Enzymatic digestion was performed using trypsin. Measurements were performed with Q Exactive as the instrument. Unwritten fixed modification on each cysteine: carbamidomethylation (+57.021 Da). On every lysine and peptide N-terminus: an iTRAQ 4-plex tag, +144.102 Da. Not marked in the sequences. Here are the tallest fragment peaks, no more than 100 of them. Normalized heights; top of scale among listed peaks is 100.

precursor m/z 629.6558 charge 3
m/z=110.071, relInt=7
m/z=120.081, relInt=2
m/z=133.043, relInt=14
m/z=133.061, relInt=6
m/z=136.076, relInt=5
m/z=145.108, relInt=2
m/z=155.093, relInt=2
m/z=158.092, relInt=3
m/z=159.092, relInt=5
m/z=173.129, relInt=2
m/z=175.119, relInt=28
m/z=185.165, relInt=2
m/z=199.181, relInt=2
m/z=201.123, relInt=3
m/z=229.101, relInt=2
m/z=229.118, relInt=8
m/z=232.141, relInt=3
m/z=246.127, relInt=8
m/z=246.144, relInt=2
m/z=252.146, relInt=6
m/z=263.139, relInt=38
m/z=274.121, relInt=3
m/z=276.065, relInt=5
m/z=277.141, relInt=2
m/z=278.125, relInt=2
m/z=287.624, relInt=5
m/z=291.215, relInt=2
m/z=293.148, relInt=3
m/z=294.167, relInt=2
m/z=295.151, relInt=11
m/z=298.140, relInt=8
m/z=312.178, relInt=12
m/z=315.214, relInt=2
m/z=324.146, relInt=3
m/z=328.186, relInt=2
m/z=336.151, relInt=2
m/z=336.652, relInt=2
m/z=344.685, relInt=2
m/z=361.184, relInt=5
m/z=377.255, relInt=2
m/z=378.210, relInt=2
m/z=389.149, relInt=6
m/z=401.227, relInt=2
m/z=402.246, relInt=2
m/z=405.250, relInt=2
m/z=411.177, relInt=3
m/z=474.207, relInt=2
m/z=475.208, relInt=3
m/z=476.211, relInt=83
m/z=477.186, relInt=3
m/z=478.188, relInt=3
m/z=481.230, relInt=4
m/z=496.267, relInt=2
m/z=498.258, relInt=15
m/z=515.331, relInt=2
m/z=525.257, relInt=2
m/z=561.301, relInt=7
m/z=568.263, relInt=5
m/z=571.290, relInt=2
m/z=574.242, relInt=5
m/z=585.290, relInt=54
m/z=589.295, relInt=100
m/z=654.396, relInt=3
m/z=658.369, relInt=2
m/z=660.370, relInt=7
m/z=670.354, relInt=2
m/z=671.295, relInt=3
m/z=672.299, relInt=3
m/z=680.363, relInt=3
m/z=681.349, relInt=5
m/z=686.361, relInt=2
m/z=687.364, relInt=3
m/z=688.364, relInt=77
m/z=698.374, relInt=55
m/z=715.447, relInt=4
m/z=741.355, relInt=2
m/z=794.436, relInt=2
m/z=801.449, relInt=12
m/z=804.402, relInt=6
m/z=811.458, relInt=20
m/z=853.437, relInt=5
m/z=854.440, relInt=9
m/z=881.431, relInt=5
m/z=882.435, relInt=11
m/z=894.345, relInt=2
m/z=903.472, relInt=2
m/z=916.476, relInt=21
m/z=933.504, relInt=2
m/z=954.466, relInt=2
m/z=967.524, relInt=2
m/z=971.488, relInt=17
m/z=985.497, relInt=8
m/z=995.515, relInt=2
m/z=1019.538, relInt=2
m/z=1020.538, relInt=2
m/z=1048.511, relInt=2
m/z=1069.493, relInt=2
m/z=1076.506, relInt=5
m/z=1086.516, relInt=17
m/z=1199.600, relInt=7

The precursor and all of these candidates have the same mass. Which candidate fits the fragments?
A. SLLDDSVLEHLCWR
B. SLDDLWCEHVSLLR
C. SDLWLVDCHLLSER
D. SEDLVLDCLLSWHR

D

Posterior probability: 99%
Matched peaks:
110.071,imm(H)
133.043,imm(C(cam))
145.108,tag ion
158.092,y1-NH3
159.092,imm(W)
173.129,internal LS-CO
175.119,y1
201.123,internal LS
229.118,internal DL
232.141,b1
246.127,internal CL-CO
274.121,internal CL
276.065,internal DC
293.148,y4²⁺
294.167,y2-H2O
295.151,y2-NH3
312.178,y2
324.146,internal WH
328.186,internal DLV
361.184,b2
389.149,internal LDC
411.177,internal SWH
476.211,b3
481.230,y3-NH3
498.258,y3
561.301,a4
568.263,y4-NH3
571.290,b4-H2O
585.290,y4
589.295,b4
660.370,a5
670.354,b5-H2O
680.363,y5-H2O
681.349,y5-NH3
688.364,b5
698.374,y5
794.436,y6-NH3
801.449,b6
811.458,y6
916.476,b7
954.466,y7-NH3
971.488,y7
1048.511,a8
1069.493,y8-NH3
1076.506,b8
1086.516,y8
1199.600,y9